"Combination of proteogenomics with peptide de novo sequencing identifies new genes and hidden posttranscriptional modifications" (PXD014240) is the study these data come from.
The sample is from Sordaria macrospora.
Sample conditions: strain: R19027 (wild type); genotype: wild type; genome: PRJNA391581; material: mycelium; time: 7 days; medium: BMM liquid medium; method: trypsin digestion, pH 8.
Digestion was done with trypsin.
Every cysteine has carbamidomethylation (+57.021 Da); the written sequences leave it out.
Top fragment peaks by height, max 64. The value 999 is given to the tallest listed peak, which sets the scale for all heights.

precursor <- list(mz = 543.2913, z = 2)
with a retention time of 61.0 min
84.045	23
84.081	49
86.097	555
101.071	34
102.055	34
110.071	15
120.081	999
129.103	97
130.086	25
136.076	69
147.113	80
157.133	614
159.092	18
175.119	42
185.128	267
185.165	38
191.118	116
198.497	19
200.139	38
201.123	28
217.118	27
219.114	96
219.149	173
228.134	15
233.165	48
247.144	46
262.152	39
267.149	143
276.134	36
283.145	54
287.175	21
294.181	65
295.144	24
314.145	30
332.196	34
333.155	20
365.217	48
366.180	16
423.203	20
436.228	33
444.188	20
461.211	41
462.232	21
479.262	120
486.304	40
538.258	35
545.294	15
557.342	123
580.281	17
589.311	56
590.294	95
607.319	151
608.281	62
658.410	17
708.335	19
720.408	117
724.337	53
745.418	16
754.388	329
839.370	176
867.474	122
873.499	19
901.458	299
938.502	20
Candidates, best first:
1) ALFFQNAFK (confident)
PTMs: none | Chemical formula: C54H76N12O12 | Monoisotopic mass: 1084.5706 Da | Precursor error: -2.3 ppm | Explained intensity: 73% | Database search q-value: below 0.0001 | From protein: Methyltransferase type 11 domain-containing protein (SMACR_04457, A0A8S9A1M8) | Protein positions: 205-213 | Measured neutral mass: 1084.568 Da | Residues whose order the peaks leave open: A1-L2
Peak annotations: [(147.11, "y1"), (294.18, "y2"), (365.22, "y3"), (754.39, "y6"), (901.46, "y7"), (185.13, "b2"), (332.20, "b3"), (479.26, "b4"), (607.32, "b5"), (129.10, "y1-H2O"), (130.09, "y1-NH3"), (462.23, "y4-NH3"), (589.31, "b5-H2O"), (590.29, "b5-NH3"), (157.13, "a2"), (191.12, "int. AF-CO"), (219.11, "int. AF"), (267.15, "int. FF-CO"), (276.13, "int. FQ"), (295.14, "int. FF"), (314.15, "int. QNA"), (333.16, "int. NAF"), (423.20, "int. FFQ"), (461.21, "int. FQNA"), (84.05, "immonium Q-NH3"), (84.08, "immonium K-NH3"), (86.10, "immonium L/I"), (101.07, "immonium Q"), (120.08, "immonium F")]